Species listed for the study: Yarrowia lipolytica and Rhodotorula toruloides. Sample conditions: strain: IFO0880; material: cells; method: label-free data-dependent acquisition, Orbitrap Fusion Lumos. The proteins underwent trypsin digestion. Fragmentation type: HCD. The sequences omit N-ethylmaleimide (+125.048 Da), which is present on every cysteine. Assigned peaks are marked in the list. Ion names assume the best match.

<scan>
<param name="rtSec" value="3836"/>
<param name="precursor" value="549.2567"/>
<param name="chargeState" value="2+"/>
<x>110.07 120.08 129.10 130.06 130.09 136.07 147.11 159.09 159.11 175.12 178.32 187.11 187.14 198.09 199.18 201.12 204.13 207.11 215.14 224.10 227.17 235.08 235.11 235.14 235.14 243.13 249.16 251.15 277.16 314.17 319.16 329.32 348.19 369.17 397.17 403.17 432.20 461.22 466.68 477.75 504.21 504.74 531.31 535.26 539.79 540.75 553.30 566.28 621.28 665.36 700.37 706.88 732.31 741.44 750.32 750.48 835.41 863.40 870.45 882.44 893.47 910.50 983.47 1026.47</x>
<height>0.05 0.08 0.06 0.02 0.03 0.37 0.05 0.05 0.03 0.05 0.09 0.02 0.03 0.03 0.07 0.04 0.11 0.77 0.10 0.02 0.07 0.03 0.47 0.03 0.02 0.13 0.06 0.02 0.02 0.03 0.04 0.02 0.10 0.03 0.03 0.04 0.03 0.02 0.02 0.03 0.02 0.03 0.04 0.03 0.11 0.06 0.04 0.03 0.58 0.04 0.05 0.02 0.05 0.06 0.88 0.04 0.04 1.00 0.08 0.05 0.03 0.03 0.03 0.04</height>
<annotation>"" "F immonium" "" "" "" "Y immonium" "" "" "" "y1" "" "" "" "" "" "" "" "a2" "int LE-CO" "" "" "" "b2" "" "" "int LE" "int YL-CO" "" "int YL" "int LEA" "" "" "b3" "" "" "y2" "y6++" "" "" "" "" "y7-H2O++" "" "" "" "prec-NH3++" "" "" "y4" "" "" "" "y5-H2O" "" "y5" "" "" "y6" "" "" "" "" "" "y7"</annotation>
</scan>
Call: AYLEAFCR (almost certain)
Mods: only the fixed ones
Elemental formula: C50H72N12O14S
Calculated mass: 1096.5012 Da
Share of listed intensity explained: 73%
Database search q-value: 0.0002
Stretches of unproven order: A5-F6